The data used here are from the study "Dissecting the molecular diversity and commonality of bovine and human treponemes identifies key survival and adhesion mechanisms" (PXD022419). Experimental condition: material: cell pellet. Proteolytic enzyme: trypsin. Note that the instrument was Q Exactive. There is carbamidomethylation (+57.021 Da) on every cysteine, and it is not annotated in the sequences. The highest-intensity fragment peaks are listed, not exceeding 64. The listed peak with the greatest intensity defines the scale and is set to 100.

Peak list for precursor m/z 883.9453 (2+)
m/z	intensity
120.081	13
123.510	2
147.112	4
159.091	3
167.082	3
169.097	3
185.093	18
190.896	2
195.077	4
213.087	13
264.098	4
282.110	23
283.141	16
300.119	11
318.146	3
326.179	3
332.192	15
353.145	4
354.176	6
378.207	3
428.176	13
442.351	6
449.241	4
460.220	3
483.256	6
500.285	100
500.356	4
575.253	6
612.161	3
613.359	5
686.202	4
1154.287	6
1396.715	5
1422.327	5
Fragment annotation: 147.112: y1 +K, 332.192: y3 +NA, 500.285: y5 +PA, 613.359: y6 +I, 1396.715: y13, 213.087: b2 +DP, 300.119: b3 +S, 428.176: b5 +AG, 575.253: b6 +F, 483.256: y5-NH3, 195.077: b2-H2O, 282.110: b3-H2O, 353.145: b4-H2O, 185.093: a2, 169.097: internal PA, 283.141: internal PAN, 354.176: internal PANA, 449.241: internal ATYL, 460.220: internal PSAGF, 120.081: imm F
Suggested sequence: DPSAGFMATYLIPANAK [high]
Elemental formula: C80H123N19O24S; Explained intensity: 84%; Cleavages seen: 9 of 16; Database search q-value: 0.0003; Neutral mass: 1765.876 Da